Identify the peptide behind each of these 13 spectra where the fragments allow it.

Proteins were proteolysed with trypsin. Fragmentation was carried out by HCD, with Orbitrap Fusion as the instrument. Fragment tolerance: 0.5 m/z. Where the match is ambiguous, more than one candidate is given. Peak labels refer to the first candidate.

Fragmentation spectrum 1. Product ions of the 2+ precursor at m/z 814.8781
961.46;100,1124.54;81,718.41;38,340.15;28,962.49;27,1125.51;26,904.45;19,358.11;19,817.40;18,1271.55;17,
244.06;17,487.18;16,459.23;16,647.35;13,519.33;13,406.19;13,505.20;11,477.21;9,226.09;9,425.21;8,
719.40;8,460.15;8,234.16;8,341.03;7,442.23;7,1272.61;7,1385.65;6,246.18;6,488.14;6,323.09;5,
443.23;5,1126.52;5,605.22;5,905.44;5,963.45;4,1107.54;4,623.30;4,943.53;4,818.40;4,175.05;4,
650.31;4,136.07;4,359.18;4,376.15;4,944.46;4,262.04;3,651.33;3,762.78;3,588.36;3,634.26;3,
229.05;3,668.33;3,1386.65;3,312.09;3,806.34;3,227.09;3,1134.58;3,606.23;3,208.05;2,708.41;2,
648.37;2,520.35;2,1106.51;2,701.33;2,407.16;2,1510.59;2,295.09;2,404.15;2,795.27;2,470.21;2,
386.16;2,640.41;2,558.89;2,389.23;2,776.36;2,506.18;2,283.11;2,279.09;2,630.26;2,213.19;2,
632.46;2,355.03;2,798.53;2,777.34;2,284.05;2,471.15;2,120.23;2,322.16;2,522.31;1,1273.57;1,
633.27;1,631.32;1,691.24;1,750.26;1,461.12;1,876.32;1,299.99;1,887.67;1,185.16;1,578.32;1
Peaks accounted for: 175.05 y1, 246.18 y2, 406.19 y3, 519.33 y4, 647.35 y5, 718.41 y6, 817.40 y7, 904.45 y8, 961.46 y9, 1124.54 y10, 1271.55 y11, 1385.65 y12, 244.06 b2, 358.11 b3, 505.20 b4, 668.33 b5, 229.05 y2-NH3, 701.33 y6-NH3, 943.53 y9-H2O, 1106.51 y10-H2O, 1107.54 y10-NH3, 226.09 b2-H2O, 340.15 b3-H2O, 487.18 b4-H2O, 650.31 b5-H2O, 477.21 a4, 136.07 imm(Y), 359.18 b3 isotope, 407.16 y3 isotope, 506.18 b4 isotope, 520.35 y4 isotope, 648.37 y5 isotope, 719.40 y6 isotope, 818.40 y7 isotope, 905.44 y8 isotope, 962.49 y9 isotope, 1125.51 y10 isotope, 1272.61 y11 isotope, 1386.65 y12 isotope
Proposed sequence: ENNFYGSVAQLC(cam)AR - 0.99
Molecular formula: C69H105N21O23S

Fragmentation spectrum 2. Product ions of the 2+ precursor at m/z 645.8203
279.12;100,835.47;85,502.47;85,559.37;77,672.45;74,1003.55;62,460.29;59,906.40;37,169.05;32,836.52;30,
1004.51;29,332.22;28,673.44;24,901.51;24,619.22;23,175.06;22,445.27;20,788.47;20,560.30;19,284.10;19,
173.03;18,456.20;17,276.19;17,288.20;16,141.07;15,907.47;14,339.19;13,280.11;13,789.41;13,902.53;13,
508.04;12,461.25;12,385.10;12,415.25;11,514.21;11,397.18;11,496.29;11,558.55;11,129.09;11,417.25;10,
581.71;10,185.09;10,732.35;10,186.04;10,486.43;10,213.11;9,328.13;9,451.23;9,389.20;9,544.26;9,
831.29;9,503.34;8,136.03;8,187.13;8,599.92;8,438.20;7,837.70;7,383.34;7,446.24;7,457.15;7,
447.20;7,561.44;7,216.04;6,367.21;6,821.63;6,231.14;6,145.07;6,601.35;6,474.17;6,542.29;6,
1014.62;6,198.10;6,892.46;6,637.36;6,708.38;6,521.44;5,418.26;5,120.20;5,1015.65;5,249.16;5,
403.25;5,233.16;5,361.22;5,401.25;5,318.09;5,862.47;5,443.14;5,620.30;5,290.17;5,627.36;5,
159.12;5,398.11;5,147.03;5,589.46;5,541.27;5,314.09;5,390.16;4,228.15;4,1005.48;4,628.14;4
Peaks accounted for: 175.06 y1, 403.25 y3, 460.29 y4, 559.37 y5, 672.45 y6, 835.47 y7, 906.40 y8, 1003.55 y9, 502.47 y9(2+), 173.03 b2, 288.20 b3, 385.10 b4, 456.20 b5, 619.22 b6, 732.35 b7, 831.29 b8, 541.27 y5-H2O, 542.29 y5-NH3, 367.21 b4-H2O, 438.20 b5-H2O, 145.07 a2, 136.03 imm(Y), 457.15 b5 isotope, 461.25 y4 isotope, 560.30 y5 isotope, 620.30 b6 isotope, 673.44 y6 isotope, 836.52 y7 isotope, 907.47 y8 isotope, 1004.51 y9 isotope
Proposed sequence: DGDPAYIVGVER - 0.99
Molecular formula: C56H87N15O20

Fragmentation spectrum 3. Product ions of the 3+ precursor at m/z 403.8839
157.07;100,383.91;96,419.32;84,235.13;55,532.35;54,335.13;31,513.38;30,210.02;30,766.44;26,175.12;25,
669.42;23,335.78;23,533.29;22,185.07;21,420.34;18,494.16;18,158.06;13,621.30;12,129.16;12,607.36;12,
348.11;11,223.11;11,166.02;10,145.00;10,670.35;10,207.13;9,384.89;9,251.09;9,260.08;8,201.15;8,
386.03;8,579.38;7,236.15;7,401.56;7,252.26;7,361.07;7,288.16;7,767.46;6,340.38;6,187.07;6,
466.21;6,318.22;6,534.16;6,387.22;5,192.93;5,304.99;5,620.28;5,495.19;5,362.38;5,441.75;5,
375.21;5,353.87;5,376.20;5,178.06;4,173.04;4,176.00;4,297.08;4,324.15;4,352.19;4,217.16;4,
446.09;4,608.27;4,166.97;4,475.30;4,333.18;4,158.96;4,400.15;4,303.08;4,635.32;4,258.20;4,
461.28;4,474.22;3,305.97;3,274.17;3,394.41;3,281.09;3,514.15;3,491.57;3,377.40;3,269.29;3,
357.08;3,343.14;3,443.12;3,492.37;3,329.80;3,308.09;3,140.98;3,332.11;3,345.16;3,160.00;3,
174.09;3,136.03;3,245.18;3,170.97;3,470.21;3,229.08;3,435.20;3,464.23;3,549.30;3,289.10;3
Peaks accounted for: 187.07 b2, 635.32 b6, 419.32 b8(2+), 532.35 b10(2+), 129.16 y1-H2O, 136.03 imm(Y)
Proposed sequence: GETIAYSDLLK - 0.40

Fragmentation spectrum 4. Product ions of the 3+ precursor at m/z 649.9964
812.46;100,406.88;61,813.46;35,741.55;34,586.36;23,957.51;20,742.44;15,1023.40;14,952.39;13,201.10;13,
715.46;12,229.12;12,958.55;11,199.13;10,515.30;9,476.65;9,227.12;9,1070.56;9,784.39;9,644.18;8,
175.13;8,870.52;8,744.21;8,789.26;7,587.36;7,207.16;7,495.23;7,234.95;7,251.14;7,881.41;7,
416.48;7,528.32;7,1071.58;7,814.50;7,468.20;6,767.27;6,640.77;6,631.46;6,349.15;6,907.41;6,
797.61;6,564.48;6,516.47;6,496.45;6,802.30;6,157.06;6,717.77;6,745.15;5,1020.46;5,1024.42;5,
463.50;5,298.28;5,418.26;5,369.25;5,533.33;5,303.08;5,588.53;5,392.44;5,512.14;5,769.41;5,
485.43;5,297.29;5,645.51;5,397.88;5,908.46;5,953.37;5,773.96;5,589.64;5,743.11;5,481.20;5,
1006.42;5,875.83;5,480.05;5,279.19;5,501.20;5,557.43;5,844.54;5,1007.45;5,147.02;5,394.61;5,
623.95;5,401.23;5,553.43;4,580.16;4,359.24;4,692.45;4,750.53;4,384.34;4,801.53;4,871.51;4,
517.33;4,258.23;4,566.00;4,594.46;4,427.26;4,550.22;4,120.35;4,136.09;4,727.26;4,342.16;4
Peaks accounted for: 175.13 y1, 303.08 y2, 515.30 y4, 586.36 y5, 715.46 y6, 812.46 y7, 406.88 y7(2+), 349.15 b3, 727.26 b6, 784.39 b7, 881.41 b8, 952.39 b9, 476.65 b9(2+), 1023.40 b10, 157.06 y1-H2O, 644.18 prec-H2O(3+), 136.09 imm(Y), 587.36 y5 isotope, 813.46 y7 isotope, 953.37 b9 isotope, 1024.42 b10 isotope
Proposed sequence: AYNFC(cam)AGPAALPEAVLQR - 0.99
Molecular formula: C87H134N24O25S

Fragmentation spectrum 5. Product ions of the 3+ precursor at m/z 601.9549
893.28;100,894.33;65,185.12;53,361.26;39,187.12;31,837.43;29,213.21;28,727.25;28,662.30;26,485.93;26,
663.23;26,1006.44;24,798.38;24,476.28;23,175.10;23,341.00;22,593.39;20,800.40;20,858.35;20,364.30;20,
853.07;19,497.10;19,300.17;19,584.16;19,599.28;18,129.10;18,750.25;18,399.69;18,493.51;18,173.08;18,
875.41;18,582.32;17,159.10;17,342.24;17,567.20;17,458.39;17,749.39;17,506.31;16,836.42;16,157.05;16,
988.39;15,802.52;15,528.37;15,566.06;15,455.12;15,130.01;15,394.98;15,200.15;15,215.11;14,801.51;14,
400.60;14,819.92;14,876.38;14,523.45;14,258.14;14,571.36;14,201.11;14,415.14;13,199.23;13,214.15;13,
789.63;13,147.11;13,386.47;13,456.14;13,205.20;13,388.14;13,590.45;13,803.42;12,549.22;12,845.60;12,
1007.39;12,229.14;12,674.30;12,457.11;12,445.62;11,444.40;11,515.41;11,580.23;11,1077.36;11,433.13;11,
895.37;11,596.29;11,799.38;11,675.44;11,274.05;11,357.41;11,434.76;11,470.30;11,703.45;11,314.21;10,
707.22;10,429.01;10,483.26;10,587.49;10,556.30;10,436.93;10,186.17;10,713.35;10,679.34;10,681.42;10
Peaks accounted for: 175.10 y1, 361.26 y3, 476.28 y4, 662.30 y5, 749.39 y6, 836.42 y7, 893.28 y8, 1006.44 y9, 674.30 y13(2+), 213.21 b2, 599.28 b6, 727.25 b7, 798.38 b8, 399.69 b8(2+), 157.05 y1-H2O, 185.12 a2, 314.21 a3, 528.37 b11(2+) or b5, 159.10 imm(W), 799.38 b8 isotope, 894.33 y8 isotope, 1007.39 y9 isotope
Proposed sequence: IVEDAAQALGSSWDGER - 0.99
Molecular formula: C76H118N22O29

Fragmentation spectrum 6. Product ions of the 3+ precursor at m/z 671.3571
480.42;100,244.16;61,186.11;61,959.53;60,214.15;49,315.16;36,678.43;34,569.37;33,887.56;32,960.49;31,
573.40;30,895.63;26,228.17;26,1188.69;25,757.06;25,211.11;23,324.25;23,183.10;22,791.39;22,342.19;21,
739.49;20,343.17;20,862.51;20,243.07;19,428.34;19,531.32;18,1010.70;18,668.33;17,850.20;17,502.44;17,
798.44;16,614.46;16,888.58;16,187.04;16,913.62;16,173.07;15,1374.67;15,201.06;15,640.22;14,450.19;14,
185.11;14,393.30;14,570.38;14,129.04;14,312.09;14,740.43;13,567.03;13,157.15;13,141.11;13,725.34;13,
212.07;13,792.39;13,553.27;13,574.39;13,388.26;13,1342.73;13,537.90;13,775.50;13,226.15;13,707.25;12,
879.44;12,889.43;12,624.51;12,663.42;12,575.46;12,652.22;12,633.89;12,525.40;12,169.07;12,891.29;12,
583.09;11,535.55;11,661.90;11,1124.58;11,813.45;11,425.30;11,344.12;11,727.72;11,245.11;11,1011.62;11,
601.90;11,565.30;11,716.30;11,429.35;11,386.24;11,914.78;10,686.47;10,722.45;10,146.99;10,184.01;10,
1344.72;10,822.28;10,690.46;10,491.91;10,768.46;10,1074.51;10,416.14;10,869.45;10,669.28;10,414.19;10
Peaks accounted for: 146.99 y1, 244.16 y2, 531.32 y5, 775.50 y7, 388.26 y7(2+), 862.51 y8, 959.53 y9, 480.42 y9(2+), 1074.51 y10, 537.90 y10(2+), 1188.69 y11, 1374.67 y13, 214.15 b2, 315.16 b3, 525.40 b5, 226.15 y2-H2O, 414.19 y4-H2O, 186.11 a2, 960.49 y9 isotope
Proposed sequence: NVTPLLSVNDPSLMVGMPK - 0.99
Molecular formula: C88H150N22O27S2

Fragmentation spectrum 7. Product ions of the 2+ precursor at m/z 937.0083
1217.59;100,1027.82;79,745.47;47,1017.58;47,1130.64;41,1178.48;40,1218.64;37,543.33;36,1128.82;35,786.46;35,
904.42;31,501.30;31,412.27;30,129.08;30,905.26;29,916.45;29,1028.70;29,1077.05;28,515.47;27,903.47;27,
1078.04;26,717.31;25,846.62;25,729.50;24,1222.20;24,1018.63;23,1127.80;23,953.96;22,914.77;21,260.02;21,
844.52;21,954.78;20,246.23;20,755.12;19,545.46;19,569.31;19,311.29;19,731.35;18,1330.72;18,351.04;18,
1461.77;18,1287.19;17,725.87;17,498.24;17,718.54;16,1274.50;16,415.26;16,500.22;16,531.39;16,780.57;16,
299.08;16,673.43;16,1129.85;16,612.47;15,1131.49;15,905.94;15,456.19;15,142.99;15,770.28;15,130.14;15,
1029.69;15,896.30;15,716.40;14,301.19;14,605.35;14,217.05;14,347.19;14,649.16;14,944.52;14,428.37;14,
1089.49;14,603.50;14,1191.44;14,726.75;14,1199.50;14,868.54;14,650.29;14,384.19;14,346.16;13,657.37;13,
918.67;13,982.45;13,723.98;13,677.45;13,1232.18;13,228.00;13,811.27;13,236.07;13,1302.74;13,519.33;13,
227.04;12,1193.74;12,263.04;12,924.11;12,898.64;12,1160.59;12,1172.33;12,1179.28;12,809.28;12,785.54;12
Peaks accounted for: 519.33 y5, 745.47 y7, 916.45 y9, 1017.58 y10, 1130.64 y11, 1217.59 y12, 1330.72 y13, 1461.77 y14, 412.27 b4, 543.33 b5, 1128.82 b11, 415.26 y4-NH3, 501.30 y5-H2O, 786.46 y15-H2O(2+), 384.19 a4, 1018.63 y10 isotope, 1129.85 b11 isotope, 1131.49 y11 isotope, 1218.64 y12 isotope
Proposed sequence: LGIQMISITGNPESTLAK - 0.90
Molecular formula: C81H141N21O27S

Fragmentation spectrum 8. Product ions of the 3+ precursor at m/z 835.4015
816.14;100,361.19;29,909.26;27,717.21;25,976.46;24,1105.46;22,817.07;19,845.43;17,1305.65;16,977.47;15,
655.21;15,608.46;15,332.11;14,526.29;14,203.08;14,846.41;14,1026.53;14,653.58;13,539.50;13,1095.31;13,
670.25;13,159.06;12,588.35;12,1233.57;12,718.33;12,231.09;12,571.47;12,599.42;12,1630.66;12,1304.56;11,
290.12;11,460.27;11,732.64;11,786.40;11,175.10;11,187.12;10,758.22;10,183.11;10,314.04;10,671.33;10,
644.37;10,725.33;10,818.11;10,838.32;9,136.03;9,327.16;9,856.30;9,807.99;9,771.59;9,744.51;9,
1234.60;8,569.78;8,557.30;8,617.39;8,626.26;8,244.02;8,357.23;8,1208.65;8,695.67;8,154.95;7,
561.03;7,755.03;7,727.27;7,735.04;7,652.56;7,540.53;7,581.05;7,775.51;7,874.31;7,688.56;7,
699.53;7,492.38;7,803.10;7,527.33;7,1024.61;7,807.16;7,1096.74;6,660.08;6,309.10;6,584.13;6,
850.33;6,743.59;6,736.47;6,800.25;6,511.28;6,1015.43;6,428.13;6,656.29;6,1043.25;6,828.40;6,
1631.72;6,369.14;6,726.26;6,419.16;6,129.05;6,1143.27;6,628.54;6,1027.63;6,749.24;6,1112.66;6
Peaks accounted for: 175.10 y1, 290.12 y2, 361.19 y3, 460.27 y4, 588.35 y5, 845.43 y7, 976.46 y8, 1105.46 y9, 1233.57 y10, 1304.56 y11, 1630.66 y15, 816.14 y15(2+), 909.26 y16(2+), 231.09 b2, 332.11 b3, 874.31 b8, 828.40 y7-NH3, 599.42 b6-H2O, 203.08 a2, 617.39 b6 or y10(2+), 159.06 imm(W), 977.47 y8 isotope, 1234.60 y10 isotope, 1631.72 y15 isotope
Proposed sequence: VMTITAAWPGATAQEMQEQVADR - 0.99
Molecular formula: C106H170N30O36S2

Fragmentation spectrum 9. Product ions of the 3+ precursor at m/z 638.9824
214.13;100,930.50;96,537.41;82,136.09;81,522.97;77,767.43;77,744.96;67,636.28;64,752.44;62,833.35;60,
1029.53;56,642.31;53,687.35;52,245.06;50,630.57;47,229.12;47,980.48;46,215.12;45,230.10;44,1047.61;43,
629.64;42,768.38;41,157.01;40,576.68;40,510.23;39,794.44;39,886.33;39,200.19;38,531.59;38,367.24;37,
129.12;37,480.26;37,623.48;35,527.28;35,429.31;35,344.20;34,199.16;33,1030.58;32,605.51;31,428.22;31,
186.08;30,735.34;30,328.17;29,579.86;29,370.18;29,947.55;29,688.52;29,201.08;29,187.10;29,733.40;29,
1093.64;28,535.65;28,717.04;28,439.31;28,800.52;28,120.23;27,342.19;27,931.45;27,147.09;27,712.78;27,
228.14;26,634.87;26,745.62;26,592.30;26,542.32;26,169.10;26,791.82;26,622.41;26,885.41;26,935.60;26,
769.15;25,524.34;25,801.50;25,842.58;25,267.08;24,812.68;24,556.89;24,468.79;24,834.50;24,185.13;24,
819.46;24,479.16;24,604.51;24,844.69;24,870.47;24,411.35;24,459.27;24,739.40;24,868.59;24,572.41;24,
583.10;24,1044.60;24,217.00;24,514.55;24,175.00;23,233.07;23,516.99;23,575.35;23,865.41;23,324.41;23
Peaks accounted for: 147.09 y1, 367.24 y3, 480.26 y4, 537.41 y5, 636.28 y6, 767.43 y7, 930.50 y8, 1029.53 y9, 214.13 b2, 428.22 b4, 527.28 b5, 642.31 b6, 739.40 b7, 886.33 b8, 885.41 b16(2+), 129.12 y1-H2O, 186.08 a2, 136.09 imm(Y), 768.38 y7 isotope, 931.45 y8 isotope, 1030.58 y9 isotope
Proposed sequence: VNVDVDPM(ox)VYMVGIGYK - 0.99
Molecular formula: C86H135N19O26S2

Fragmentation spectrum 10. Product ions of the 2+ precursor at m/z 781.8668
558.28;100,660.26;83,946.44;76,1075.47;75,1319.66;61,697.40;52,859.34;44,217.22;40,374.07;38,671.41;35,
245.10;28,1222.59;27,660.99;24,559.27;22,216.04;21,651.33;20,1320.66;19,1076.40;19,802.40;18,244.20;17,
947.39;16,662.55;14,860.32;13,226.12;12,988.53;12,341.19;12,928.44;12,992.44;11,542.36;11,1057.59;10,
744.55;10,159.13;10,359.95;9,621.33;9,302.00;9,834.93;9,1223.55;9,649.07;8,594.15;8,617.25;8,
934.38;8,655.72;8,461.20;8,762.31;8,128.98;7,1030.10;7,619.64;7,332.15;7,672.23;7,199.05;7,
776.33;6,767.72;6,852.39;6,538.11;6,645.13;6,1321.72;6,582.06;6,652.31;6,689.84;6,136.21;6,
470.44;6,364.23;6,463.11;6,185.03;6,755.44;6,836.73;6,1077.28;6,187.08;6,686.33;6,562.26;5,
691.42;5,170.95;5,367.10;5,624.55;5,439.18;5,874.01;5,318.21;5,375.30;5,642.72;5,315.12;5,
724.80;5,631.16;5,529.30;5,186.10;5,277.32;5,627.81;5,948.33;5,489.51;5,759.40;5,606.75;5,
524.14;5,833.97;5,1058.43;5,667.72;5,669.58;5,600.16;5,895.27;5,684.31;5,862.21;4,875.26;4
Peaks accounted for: 461.20 y5, 558.28 y6, 671.41 y7, 802.40 y8, 859.34 y9, 946.44 y10, 1075.47 y11, 1222.59 y12, 1319.66 y13, 660.26 y13(2+), 724.80 y14(2+), 244.20 b2, 341.19 b3, 617.25 b5, 928.44 y10-H2O, 1057.59 y11-H2O, 651.33 y13-H2O(2+), 226.12 b2-H2O, 600.16 b5-NH3, 686.33 b6-H2O, 875.26 b8-NH3, 216.04 a2, 559.27 y6 isotope, 672.23 y7 isotope, 860.32 y9 isotope, 947.39 y10 isotope, 1076.40 y11 isotope, 1223.55 y12 isotope, 1320.66 y13 isotope
Proposed sequence: NEPFESGMLPTGGAR - 0.99
Molecular formula: C66H103N19O23S

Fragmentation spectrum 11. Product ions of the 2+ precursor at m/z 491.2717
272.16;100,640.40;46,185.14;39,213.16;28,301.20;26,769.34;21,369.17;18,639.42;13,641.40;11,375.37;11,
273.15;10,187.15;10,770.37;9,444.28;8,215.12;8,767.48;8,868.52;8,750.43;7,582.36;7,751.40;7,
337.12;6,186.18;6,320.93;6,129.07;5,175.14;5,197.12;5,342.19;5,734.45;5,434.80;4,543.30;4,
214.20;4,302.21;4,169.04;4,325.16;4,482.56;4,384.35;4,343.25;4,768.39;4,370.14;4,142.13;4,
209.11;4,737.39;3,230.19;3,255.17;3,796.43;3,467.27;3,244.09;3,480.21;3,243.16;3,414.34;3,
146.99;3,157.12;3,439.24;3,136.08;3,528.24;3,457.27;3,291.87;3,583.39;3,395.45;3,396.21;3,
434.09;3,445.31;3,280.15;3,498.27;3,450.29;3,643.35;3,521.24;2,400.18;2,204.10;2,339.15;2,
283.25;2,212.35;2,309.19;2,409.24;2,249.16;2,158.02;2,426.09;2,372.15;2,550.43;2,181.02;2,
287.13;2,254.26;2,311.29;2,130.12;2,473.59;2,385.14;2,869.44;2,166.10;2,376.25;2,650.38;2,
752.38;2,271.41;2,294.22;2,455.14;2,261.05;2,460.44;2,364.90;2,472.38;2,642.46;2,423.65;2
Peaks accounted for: 175.14 y1, 272.16 y2, 444.28 y4, 543.30 y5, 640.40 y6, 769.34 y7, 213.16 b2, 342.19 b3, 439.24 b4, 157.12 y1-H2O, 255.17 y2-NH3, 369.17 y3-H2O, 185.14 a2, 445.31 y4 isotope, 641.40 y6 isotope, 770.37 y7 isotope
Proposed sequence: VIEPVGDPR - 0.99
Molecular formula: C43H72N12O14

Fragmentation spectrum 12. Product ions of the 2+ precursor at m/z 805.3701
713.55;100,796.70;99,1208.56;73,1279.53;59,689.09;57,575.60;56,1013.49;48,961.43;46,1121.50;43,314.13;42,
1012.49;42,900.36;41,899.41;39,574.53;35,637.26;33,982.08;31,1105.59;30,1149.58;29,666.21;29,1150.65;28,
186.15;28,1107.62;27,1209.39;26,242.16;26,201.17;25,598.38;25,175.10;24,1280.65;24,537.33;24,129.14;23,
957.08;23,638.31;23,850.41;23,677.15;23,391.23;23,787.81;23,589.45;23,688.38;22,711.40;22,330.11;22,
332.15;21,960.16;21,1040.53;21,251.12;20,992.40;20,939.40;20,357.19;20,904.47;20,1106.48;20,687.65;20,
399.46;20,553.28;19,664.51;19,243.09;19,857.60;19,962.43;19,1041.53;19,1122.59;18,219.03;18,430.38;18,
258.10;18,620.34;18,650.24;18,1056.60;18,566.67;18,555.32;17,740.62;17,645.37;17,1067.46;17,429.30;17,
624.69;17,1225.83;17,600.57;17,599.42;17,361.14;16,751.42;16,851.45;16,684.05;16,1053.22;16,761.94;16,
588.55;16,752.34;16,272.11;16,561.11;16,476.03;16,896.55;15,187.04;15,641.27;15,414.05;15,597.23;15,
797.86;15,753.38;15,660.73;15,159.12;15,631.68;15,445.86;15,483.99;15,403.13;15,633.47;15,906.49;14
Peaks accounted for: 175.10 y1, 637.26 y5, 899.41 y7, 1012.49 y8, 1149.58 y9, 575.60 y9(2+), 330.11 b3, 598.38 b5, 711.40 b6, 796.70 prec-H2O(2+)
Proposed sequence: EEAMHLFDEGYIR - 0.98
Molecular formula: C71H104N18O23S

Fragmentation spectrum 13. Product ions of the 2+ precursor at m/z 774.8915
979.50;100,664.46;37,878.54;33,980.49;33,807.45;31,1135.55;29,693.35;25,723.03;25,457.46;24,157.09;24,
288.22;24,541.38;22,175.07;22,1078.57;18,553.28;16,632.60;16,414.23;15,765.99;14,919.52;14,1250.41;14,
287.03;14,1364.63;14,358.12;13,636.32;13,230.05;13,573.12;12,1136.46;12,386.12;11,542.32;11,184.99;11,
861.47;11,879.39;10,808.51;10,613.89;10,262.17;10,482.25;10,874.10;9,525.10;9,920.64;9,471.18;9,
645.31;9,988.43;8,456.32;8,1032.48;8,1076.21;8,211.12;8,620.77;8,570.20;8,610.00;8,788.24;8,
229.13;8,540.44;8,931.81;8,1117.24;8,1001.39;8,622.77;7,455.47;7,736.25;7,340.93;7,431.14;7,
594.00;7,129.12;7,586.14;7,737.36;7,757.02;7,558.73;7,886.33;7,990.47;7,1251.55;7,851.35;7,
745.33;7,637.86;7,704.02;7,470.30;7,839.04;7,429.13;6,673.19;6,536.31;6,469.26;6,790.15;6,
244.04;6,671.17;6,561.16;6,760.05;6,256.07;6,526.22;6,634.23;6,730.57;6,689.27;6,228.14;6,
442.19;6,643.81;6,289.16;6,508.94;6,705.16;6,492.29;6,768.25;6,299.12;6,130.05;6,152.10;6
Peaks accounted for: 175.07 y1, 288.22 y2, 492.29 y4, 636.32 y6, 693.35 y7, 807.45 y8, 878.54 y9, 979.50 y10, 1078.57 y11, 1135.55 y12, 1364.63 y14, 184.99 b2, 299.12 b3, 414.23 b4, 471.18 b5, 570.20 b6, 553.28 b6-NH3, 386.12 a4, 157.09 a2 or y1-H2O, 765.99 prec-H2O(2+), 808.51 y8 isotope, 879.39 y9 isotope, 980.49 y10 isotope, 1136.46 y12 isotope
Proposed sequence: ALNDGVTANGGSGFIR - 0.99
Molecular formula: C65H105N21O23